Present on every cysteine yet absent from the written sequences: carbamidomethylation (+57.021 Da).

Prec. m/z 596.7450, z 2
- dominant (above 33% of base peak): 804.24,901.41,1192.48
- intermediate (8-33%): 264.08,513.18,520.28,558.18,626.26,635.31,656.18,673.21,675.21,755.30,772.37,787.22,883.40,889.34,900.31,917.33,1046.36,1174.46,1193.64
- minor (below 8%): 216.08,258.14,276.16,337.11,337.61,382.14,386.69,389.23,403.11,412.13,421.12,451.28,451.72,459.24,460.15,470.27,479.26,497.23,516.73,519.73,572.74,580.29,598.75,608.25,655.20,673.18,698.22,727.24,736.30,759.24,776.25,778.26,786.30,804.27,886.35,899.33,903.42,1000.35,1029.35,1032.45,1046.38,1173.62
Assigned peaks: y2 +EK 276.16, y3 +L 389.23, y4 +M 520.28, y5 +D 635.31, y6 +H 772.37, y6^2 386.69, y7 +E 901.41, y8 +M 1032.45, y8^2 516.73, b3 +CME 421.12, b4 +H 558.18, b5 +D 673.21, b5^2 337.11, b6 +M 804.24, b7 +L 917.33, b8 +E 1046.38, y2-18 258.14, y7-18 883.40, b3-18 403.11, b5-18 655.20, b7-18 899.33, a2 264.08, a6 776.25, a7 889.34, prec 1192.48, internal EHD 382.14, internal MEHD 513.18
Candidate: CMEHDMLEK - confident
Chemical formula: C47H77N13O17S3; Theoretical neutral mass: 1191.4723 Da; Precursor error: +2.7 ppm; Matched intensity: 68%

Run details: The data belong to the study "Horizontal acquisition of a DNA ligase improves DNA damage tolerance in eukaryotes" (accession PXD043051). The sample was obtained from Adineta vaga. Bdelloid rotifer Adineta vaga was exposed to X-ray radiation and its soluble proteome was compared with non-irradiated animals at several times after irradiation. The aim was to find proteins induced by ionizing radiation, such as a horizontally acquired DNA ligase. The digesting enzyme was trypsin. The instrument in this experiment was timsTOF Pro.